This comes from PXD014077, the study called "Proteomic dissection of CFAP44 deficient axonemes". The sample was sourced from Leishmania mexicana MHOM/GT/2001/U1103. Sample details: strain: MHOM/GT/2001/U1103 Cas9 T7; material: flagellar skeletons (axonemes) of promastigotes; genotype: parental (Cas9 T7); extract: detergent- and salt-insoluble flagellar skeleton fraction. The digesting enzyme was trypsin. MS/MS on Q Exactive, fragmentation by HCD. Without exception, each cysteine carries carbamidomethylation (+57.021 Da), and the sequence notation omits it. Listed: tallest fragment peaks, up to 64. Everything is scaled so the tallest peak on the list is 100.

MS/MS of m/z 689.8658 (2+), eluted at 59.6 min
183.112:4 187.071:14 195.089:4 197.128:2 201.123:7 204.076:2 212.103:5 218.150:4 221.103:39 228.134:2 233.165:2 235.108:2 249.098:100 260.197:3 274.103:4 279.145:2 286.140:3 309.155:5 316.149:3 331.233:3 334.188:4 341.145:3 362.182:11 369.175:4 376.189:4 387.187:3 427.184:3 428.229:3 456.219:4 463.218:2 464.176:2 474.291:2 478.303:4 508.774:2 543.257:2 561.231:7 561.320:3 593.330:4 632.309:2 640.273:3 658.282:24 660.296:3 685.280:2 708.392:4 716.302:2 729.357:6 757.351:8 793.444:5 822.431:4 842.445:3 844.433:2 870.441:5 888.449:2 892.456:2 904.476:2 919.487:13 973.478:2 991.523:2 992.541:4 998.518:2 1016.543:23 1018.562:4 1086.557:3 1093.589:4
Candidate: DAVTAQSLDFLAK
Match confidence: high, 90%
Other contenders: none
PTMs: none
Molecular formula: C61H99N15O21
Matched intensity: 15%
Bonds covered: 8 of 12
Precursor neutral mass: 1377.717 Da
Order not shown by the fragments: D1-A2, A5-Q6, S7-L8, A12-K13
Annotation: 187.071 b_2, 201.123 y_2-NH3, 793.444 y_7, 478.303 y_4, 593.330 y_5, 218.150 y_2, 369.175 b_4-H2O, 1093.589 y_10, 992.541 y_9, 286.140 b_3, 387.187 b_4, 331.233 y_3, 904.476 y_8-NH3